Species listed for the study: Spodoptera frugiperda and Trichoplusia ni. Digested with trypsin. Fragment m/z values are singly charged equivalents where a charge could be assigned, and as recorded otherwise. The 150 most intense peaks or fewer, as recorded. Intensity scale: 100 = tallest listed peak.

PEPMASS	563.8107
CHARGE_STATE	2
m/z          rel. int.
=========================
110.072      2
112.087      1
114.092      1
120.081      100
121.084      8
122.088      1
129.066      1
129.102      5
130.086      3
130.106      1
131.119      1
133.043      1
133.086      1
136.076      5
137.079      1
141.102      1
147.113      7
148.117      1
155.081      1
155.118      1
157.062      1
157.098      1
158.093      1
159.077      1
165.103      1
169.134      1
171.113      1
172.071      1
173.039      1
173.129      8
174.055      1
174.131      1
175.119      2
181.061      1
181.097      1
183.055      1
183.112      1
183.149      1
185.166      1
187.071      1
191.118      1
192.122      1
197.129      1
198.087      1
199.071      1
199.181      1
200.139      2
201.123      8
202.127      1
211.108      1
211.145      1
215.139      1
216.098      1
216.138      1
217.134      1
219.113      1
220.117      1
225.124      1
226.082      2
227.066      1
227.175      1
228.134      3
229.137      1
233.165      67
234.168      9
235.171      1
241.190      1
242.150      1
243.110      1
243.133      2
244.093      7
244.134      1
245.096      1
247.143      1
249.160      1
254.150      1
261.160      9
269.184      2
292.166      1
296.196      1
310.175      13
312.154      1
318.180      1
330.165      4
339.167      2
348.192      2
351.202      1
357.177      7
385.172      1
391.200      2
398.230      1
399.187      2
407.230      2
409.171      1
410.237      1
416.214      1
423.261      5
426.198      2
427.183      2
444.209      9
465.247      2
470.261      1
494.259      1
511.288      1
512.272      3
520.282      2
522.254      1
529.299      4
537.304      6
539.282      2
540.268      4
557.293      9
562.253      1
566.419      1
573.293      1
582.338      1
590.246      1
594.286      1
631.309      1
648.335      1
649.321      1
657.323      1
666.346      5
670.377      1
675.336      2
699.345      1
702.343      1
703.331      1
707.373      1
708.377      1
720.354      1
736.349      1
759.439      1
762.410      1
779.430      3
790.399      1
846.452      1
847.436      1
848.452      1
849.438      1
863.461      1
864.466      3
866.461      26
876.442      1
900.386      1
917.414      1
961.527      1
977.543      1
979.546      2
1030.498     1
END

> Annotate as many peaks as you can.
147.113 → y1 +K
310.175 → y2 +Y
423.261 → y3 +L
537.304 → y4 +N
666.346 → y5 +E
779.430 → y6 +L
866.461 → y7 +S
979.546 → y8 +I
261.160 → b2 +FI
348.192 → b3 +S
129.102 → y1-H2O
130.086 → y1-NH3
292.166 → y2-H2O
520.282 → y4-NH3
648.335 → y5-H2O
649.321 → y5-NH3
762.410 → y6-NH3
848.452 → y7-H2O
849.438 → y7-NH3
961.527 → y8-H2O
233.165 → a2
173.129 → internal-IS-CO
183.112 → internal-IS-H2O
200.139 → internal-NL-CO
201.123 → internal-IS
215.139 → internal-LE-CO
216.098 → internal-EN-CO
225.124 → internal-LE-H2O
226.082 → internal-EN-H2O
228.134 → internal-NL
243.133 → internal-LE
244.093 → internal-EN
312.154 → internal-SLE-H2O
330.165 → internal-SLE
339.167 → internal-LEN-H2O
357.177 → internal-LEN
391.200 → internal-NLY
444.209 → internal-SLEN
470.261 → internal-LENL
120.081 → F immonium
136.076 → Y immonium
121.084 → F immonium 13C
122.088 → F immonium 13C2
130.106 → y1-H2O 13C
137.079 → Y immonium 13C
148.117 → y1 13C
174.131 → internal-IS-CO 13C
202.127 → internal-IS 13C
229.137 → internal-NL 13C
234.168 → a2 13C
235.171 → a2 13C2
244.134 → internal-LE 13C
245.096 → internal-EN 13C

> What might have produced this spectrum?
FISLENLYK [99%]

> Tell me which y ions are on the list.
y1, y2, y3, y4, y5, y6, y7 and y8.

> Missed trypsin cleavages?
It has none.